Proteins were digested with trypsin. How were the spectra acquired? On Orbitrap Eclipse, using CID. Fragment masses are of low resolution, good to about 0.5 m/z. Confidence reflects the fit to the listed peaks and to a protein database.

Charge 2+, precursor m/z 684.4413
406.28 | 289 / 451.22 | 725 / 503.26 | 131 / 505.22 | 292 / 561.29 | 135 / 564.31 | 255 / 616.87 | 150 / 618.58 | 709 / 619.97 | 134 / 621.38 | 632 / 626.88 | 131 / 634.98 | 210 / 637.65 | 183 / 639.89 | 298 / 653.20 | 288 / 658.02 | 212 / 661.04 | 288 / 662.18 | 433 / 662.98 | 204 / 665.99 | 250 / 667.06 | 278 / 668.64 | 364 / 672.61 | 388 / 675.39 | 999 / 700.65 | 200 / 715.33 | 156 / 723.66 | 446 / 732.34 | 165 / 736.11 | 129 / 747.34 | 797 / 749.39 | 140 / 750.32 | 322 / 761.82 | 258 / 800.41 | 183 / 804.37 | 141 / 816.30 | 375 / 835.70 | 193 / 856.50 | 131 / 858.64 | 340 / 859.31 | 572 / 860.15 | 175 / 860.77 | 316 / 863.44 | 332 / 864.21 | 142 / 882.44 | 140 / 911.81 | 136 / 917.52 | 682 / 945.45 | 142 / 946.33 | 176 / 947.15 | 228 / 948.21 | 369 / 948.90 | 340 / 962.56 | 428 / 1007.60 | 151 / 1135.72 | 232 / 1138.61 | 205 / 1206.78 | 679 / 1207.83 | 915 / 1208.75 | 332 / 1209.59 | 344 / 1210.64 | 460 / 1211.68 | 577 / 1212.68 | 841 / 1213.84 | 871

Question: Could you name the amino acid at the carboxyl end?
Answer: Lysine (K).

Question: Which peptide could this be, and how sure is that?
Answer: (tmtpro)-TVIEGLK(tmtpro)
Posterior probability: 0.98

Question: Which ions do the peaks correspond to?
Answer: y1 +K(tmtpro) = 451.22, y2 +L = 564.31, y3 +G = 621.38, y4 +E = 750.32, y5 +I = 863.44, y6 +V = 962.56, b1 +(tmtpro)-T = 406.28, b2 +V = 505.22, b4 +IE = 747.34, b5 +G = 804.37, b6 +L = 917.52, precursor-H2O²⁺ = 675.39

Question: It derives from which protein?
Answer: Complement component C8 alpha chain (C8a, Q8K182), residues 531 to 537.

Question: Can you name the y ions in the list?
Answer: y1, y2, y3, y4, y5 and y6.